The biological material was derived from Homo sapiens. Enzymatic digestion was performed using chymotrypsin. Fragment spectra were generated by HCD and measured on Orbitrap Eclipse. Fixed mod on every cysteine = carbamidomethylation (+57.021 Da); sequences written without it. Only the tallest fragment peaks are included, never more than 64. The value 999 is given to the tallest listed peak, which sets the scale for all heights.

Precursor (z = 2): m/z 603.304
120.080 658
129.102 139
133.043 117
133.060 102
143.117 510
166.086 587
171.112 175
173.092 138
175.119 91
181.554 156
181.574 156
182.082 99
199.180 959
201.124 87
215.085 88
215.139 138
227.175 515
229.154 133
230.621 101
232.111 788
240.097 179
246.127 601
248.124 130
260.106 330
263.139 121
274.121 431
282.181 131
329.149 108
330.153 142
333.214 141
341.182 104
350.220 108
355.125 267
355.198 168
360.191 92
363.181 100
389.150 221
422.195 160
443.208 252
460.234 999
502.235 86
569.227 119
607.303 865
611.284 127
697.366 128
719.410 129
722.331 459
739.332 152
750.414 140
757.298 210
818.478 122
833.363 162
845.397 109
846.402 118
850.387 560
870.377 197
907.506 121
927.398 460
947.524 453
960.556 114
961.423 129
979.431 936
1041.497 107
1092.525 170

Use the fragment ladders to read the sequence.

The precursor m/z of 603.304 at charge 2+ translates to a neutral mass of 1204.593 Da.

With water plus a proton (19.018) as the starting point, the y ladder from the C-terminus reads:
y1 175.119: +156.101 = R
y3 363.181: +188.062 = possibly G + M, or S + T (order not shown)
y4 460.234: +97.053 = P
y5 607.303: +147.069 = F
y6 722.331: +115.028 = D
y7 850.387: +128.056 = Q
y8 979.431: +129.044 = E
y9 1092.525: +113.094 = L/I
From the end of the y ladder to the whole peptide (MH+): 113.08 = L/I

Reading, N- to C-terminus: LLEQDFP<gap 188.062>R (unresolved stretches are given as masses). Leu and Ile weigh the same, so both are written L.

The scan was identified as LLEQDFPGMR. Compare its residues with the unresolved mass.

188.062: GM, 188.062 by calculation
Total: 1204.591 Da calculated, 1204.593 Da from the precursor.

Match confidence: very likely
Competing matches: LIEQDFPGMR (long shot)
Peak identities (first sequence):
| m/z | ion |
|---|---|
| 175.119 | y1 |
| 363.181 | y3 |
| 460.234 | y4 |
| 607.303 | y5 |
| 722.331 | y6 |
| 850.387 | y7 |
| 979.431 | y8 |
| 1092.525 | y9 |
| 227.175 | b2 |
| 443.208 | y4-17 |
| 833.363 | y7-17 |
| 961.423 | y8-18 |
| 199.180 | a2 |
| 120.080 | immonium F |